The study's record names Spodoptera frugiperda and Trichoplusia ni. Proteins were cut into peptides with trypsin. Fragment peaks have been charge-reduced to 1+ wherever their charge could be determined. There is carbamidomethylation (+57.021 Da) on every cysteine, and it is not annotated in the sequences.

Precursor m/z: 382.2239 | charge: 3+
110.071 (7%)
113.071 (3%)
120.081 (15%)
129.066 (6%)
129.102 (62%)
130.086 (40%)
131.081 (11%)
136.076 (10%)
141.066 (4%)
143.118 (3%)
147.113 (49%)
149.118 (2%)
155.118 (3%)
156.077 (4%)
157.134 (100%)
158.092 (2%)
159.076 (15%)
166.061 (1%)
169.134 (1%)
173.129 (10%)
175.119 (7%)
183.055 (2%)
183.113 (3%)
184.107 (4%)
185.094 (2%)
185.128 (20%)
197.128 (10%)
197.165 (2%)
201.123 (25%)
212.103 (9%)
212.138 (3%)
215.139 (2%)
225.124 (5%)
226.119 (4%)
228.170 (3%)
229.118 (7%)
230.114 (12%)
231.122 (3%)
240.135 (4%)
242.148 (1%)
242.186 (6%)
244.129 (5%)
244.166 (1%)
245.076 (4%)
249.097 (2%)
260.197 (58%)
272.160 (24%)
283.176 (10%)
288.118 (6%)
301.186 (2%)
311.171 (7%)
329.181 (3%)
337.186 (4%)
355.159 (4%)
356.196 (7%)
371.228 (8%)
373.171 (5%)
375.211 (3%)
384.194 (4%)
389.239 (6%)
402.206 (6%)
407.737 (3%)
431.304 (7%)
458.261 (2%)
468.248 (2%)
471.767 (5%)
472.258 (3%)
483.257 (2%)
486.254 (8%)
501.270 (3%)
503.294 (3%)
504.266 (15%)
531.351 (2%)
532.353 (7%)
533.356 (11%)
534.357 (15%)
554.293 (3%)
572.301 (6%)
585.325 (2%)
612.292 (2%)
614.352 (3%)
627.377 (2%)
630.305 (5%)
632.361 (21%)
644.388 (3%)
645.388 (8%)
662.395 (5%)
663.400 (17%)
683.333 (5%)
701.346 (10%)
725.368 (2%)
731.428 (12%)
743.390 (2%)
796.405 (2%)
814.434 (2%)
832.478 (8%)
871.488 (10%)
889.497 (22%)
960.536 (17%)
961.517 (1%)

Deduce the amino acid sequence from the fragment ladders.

Precursor at m/z 382.2239 and 3+, hence neutral mass 1143.650 Da.

Start at 19.018 (water plus a proton) and follow the y series from the C-terminus:
y1 147.113: +128.095 = K
y2 260.197: +113.084 = L/I
y3 389.239: +129.042 = E
y4 504.266: +115.027 = D
y5 632.361: +128.095 = K
y6 731.428: +99.067 = V
y7 832.478: +101.050 = T
y8 889.497: +57.019 = G
y9 960.536: +71.039 = A
MH+ - last y ion: 184.12 = a mass that would fit A + L/I

These steps get as far as [184.12]AGTVKDELK, leaving the gaps open. Leu and Ile weigh the same, so both are written L.

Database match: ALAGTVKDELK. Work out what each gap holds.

- AL: calculated 184.121, observed 184.12
The whole peptide comes to 1143.650 Da, against 1143.650 measured.

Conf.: secure
Fragment matches:
internal AG: 129.066
y1-H2O: 129.102
y1-NH3: 130.086
internal GT-CO: 131.081
internal GT-H2O: 141.066
y1: 147.113
a2: 157.134
internal GT: 159.076
internal TV-CO: 173.129
internal TV-H2O: 183.113
b2: 185.128
internal TV: 201.123
internal AGT-H2O: 212.103
a3: 228.170
internal AGT: 230.114
internal LAG: 242.148
y2-H2O: 242.186
internal KD: 244.129
internal DE: 245.076
y2: 260.197
internal AGTV: 329.181
internal KDE-H2O: 355.159
y3-H2O: 371.228
internal KDE: 373.171
y3: 389.239
y7-H2O(2+): 407.737
y9-H2O(2+): 471.767
y9-NH3(2+): 472.258
y4-H2O: 486.254
y4: 504.266
y5-H2O: 614.352
y5: 632.361
y6: 731.428
y7: 832.478
y8-H2O: 871.488
y8: 889.497
y9: 960.536